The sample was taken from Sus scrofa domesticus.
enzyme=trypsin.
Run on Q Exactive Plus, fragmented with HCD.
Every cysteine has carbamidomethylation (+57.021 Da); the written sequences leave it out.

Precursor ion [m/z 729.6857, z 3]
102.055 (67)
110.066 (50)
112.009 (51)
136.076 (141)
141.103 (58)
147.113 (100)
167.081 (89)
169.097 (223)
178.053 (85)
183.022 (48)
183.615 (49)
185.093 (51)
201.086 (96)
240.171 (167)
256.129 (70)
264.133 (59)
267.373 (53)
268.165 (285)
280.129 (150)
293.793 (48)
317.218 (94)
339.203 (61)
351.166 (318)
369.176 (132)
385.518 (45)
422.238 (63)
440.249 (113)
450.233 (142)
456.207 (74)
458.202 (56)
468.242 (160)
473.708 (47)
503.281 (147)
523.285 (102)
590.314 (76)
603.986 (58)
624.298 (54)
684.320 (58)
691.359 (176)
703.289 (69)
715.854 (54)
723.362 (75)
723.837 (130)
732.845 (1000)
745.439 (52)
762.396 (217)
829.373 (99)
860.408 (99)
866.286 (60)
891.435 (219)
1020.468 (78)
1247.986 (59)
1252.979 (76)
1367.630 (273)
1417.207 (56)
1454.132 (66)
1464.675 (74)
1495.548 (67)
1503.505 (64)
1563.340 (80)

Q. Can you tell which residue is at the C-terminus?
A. That is lysine (K).

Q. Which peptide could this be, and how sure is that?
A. EAPAVPSAPPSYEEATSGEGLK
Assignment confidence: secure
Other contenders: none found

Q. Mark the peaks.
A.
147.113 y1 +K
317.218 y3 +GL
503.281 y5 +GE
590.314 y6 +S
691.359 y7 +T
762.396 y8 +A
891.435 y9 +E
1020.468 y10 +E
1367.630 y13 +PSY
684.320 y13(2+)
1464.675 y14 +P
732.845 y14(2+)
860.408 y17(2+) +PSA
201.086 b2 +EA
369.176 b4 +PA
468.242 b5 +V
723.362 b8 +PSA
723.837 y14-H2O(2+)
280.129 b3-H2O
351.166 b4-H2O
450.233 b5-H2O
102.055 a1
440.249 a5
141.103 internal AP-CO
167.081 internal PS-H2O
169.097 internal AP
185.093 internal PS
256.129 internal PSA
268.165 internal PAV
339.203 internal APAV
523.285 internal PAVPSA
703.289 internal PPSYEE
136.076 imm. Y

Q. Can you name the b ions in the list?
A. b2, b4, b5 and b8.

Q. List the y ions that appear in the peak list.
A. y1, y3, y5, y6, y7, y8, y9, y10, y13, y14 and y17.

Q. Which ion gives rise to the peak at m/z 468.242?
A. Assignment for m/z 468.242: b5, i.e. the first 5 residues (EAPAV), charge 1+.

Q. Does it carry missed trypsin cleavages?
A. It has none.